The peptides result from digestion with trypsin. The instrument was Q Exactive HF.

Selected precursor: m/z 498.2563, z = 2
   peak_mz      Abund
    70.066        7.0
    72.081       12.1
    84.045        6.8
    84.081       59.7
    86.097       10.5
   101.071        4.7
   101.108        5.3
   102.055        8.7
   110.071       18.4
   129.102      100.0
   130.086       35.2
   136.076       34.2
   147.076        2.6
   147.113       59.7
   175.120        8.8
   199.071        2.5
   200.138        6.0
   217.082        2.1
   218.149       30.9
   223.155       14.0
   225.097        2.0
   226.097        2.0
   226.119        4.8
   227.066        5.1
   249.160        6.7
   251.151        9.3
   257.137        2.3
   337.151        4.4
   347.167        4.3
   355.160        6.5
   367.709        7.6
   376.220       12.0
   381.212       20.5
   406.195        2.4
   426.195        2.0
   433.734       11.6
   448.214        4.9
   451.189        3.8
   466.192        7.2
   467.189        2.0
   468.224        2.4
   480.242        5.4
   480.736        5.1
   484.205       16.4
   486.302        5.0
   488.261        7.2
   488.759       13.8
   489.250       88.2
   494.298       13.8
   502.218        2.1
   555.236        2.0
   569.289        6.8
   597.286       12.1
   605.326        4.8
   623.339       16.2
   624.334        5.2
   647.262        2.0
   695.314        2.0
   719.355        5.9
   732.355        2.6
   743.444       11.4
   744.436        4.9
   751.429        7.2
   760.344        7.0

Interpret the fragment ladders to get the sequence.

The precursor at m/z 498.2563, charge 2+, has a neutral mass of 994.498 Da.

y-ion series, C-terminus onward, starting at 19.018 (water plus a proton):
y1 147.113: +128.095 = K
y2 218.149: +71.036 = A
y3 381.212: +163.063 = Y
y4 494.298: +113.086 = L/I
y5 623.339: +129.041 = E
y6 751.429: +128.090 = K
End of the y ladder to MH+: 244.08 = tentatively D + E, or M(+15.99) + P, order unknown

Reading, N- to C-terminus: [244.08]KELYAK (unresolved stretches are given as masses). I and L are not distinguished.

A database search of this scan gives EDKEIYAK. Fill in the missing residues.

Gap 244.08 -> ED (244.070)
Peptide mass: 994.497 Da (calculated).

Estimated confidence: secure, 99%
Marked peaks: 84.05 is imm E-H2O, 84.08 is imm K-NH3, 86.10 is imm L/I, 101.11 is imm K, 102.06 is a1, 129.10 is y1-H2O, 130.09 is y1-NH3, 136.08 is imm Y, 147.11 is y1, 200.14 is y2-H2O, 217.08 is a2, 218.15 is y2, 227.07 is b2-H2O, 355.16 is b3-H2O, 367.71 is y6-NH3 2+, 376.22 is y6 2+, 381.21 is y3, 406.20 is EIY internal, 433.73 is y7 2+, 484.21 is b4-H2O, 489.25 is prec-H2O 2+, 494.30 is y4, 502.22 is b4, 597.29 is b5-H2O, 605.33 is y5-H2O, 623.34 is y5, 751.43 is y6, 760.34 is b6-H2O